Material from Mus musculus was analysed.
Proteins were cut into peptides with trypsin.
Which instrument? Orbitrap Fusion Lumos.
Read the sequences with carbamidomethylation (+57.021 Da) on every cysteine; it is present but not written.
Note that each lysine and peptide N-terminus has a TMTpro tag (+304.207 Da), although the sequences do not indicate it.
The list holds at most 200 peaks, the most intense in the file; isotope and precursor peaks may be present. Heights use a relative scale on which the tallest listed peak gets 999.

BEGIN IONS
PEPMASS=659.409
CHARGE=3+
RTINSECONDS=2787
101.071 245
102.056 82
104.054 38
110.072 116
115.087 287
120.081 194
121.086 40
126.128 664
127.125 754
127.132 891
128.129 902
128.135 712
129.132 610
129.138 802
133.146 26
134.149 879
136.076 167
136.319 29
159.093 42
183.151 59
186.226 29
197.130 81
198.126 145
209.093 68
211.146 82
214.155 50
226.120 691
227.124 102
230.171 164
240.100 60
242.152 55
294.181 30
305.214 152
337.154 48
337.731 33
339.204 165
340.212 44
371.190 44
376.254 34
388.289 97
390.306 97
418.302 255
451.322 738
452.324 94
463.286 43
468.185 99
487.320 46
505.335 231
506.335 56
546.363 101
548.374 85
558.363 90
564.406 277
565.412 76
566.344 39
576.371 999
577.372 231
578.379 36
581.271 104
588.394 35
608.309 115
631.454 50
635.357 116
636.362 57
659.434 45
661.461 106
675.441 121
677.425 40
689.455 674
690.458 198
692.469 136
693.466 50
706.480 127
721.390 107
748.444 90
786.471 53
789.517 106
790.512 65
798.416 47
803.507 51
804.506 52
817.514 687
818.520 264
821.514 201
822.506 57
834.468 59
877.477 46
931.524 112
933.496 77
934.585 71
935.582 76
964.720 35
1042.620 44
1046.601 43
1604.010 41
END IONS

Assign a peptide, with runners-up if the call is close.
#1 LSALQPQIEQLK, confident, 99%

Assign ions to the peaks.
101.071 = immonium Q, 102.056 = immonium E, 126.128 = reporter ion, 127.125 = reporter ion, 127.132 = reporter ion, 128.129 = reporter ion, 128.135 = reporter ion, 129.132 = reporter ion, 129.138 = reporter ion, 133.146 = reporter ion, 134.149 = reporter ion, 198.126 = internal-QP-CO, 214.155 = internal-LQ-CO, 226.120 = internal-QP, 227.124 = internal-QP isotope, 242.152 = internal-LQ, 305.214 = intact tag, 339.204 = internal-LQP, 390.306 = a1, 418.302 = b1, 451.322 = y1, 452.324 = y1 isotope, 487.320 = b2-H2O, 505.335 = b2, 506.335 = b2 isotope, 548.374 = a3, 558.363 = b3-H2O, 564.406 = y2, 565.412 = y2 isotope, 576.371 = b3, 577.372 = b3 isotope, 578.379 = b3 2nd isotope, 661.461 = a4, 675.441 = y3-NH3, 689.455 = b4, 690.458 = b4 isotope, 692.469 = y3, 789.517 = a5, 803.507 = y4-H2O, 804.506 = y4-H2O isotope, 817.514 = b5, 818.520 = b5 isotope, 821.514 = y4, 934.585 = y5, 935.582 = y5 isotope, 1042.620 = b7

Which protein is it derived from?
Dystrophin (Dmd, P11531), residues 882 to 893.